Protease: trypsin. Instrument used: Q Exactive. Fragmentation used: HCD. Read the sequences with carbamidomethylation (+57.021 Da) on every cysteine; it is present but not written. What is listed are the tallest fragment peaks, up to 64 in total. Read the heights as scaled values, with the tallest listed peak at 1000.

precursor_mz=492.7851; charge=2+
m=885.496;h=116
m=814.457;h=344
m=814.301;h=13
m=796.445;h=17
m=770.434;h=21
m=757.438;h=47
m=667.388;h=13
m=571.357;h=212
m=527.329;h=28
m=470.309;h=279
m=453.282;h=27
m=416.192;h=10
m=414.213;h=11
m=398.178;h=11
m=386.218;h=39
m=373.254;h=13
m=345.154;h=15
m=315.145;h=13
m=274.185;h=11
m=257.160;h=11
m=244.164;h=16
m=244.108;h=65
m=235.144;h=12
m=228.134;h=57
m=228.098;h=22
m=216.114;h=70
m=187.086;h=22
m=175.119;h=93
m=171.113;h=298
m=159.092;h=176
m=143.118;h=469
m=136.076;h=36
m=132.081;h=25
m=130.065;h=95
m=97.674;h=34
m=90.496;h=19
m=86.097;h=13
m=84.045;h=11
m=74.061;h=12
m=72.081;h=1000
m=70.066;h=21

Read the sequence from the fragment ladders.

Taking the precursor at m/z 492.7851 with its charge of 2+, we get a neutral mass of 983.556 Da.

Take water plus a proton (19.018) as the start and read the y series from the C-terminus:
y1 175.119: +156.101 = R
y2 274.185: +99.066 = V
y3 373.254: +99.069 = V
y4 470.309: +97.055 = P
y5 571.357: +101.048 = T
y6 757.438: +186.081 = W
y7 814.457: +57.019 = G
y8 885.496: +71.039 = A
From the last y ion to the whole peptide (MH+): 99.07 = V

The b series goes from the N-terminus, and its starting value is a proton (1.007):
b2 171.113: +170.106 = tentatively A + V, or G + L/I, order unknown
b3 228.134: +57.021 = G
b4 414.213: +186.079 = W

Calculated mass 983.555 Da; matched peptide VAGWTPVVR.

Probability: 0.99
Peaks accounted for: 70.066 [immonium P] | 72.081 [immonium V] | 74.061 [immonium T] | 143.118 [a2] | 159.092 [immonium W] | 171.113 [b2] | 175.119 [y1] | 216.114 [int(GW-CO)] | 228.134 [b3] | 244.108 [int(GW)] | 257.160 [y2-NH3] | 274.185 [y2] | 315.145 [int(AGW)] | 345.154 [int(GWT)] | 373.254 [y3] | 386.218 [a4] | 414.213 [b4] | 416.192 [int(AGWT)] | 453.282 [y4-NH3] | 470.309 [y4] | 571.357 [y5] | 757.438 [y6] | 796.445 [y7-H2O] | 814.457 [y7] | 885.496 [y8]